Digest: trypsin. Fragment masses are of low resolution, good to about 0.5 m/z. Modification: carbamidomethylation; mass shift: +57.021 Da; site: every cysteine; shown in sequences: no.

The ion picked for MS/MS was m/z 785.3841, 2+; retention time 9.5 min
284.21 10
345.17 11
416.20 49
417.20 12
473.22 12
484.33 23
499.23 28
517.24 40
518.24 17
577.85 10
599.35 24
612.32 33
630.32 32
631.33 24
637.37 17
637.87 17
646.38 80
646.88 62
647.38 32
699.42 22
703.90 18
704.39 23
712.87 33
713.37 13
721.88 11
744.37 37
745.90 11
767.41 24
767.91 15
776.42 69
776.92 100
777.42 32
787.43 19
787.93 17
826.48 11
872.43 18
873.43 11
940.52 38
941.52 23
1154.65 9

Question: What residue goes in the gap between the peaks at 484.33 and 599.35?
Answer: gap=115.02; residue=aspartate (D); residue mass=115.03

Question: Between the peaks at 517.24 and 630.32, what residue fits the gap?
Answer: They sit 113.08 apart, and that matches leucine or isoleucine (L/I) (residue mass 113.08).

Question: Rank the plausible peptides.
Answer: YDHTINQVDSLHK
Conf.: 99%

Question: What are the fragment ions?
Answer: 284.21 = y2; 484.33 = y4; 599.35 = y5; 826.48 = y7; 940.52 = y8; 1154.65 = y10; 577.85 = y10^2; 646.38 = y11^2; 416.20 = b3; 517.24 = b4; 630.32 = b5; 744.37 = b6; 872.43 = b7; 637.37 = y11-H2O^2; 499.23 = b4-H2O; 612.32 = b5-H2O; 776.42 = parent-H2O^2; 417.20 = b3 13C; 518.24 = b4 13C; 873.43 = b7 13C; 941.52 = y8 13C

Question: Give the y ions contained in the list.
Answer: y2, y4, y5, y7, y8, y10 and y11.

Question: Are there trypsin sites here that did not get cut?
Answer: The peptide contains none.

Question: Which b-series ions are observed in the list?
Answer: b3, b4, b5, b6 and b7.

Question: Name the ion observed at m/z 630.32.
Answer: m/z 630.32 corresponds to b5, i.e. the first 5 residues (YDHTI), charge 1+.